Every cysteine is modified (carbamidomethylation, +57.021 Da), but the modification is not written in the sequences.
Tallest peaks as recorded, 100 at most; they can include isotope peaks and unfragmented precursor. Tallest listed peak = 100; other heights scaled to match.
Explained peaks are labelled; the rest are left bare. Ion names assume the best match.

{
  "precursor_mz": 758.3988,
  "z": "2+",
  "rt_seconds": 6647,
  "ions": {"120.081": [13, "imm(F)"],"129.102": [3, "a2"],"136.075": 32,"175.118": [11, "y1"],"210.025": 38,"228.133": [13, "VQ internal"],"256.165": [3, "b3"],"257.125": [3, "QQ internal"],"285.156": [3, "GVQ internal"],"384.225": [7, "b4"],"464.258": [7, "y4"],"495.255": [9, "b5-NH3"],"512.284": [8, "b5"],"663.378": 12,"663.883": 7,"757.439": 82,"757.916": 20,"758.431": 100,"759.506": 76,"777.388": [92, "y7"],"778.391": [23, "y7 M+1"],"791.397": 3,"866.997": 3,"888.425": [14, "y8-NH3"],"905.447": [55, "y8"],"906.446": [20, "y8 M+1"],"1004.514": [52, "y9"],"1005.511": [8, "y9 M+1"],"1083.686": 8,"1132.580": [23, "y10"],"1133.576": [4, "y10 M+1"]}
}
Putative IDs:
  VGVQQVQPTDFAAR	almost certain
PTMs: none
Molecular formula: C66H106N20O21
Monoisotopic mass: 1514.7841 Da
Taxon: Pseudomonas putida
Neutral mass: 1514.783 Da
Order not shown by the fragments: V1-V3, P8-D10, F11-A13

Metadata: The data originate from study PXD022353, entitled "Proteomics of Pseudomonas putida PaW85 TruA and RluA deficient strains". Organism: Pseudomonas putida KT2440. Conditions of this sample: strain: PaW85 (KT2440 isogenic); material: whole cells; genotype: wild type; medium: M9 glucose + casamino acids; time: mid-log phase. The peptides come from proteins digested with trypsin. Analysis was carried out on LTQ Orbitrap XL.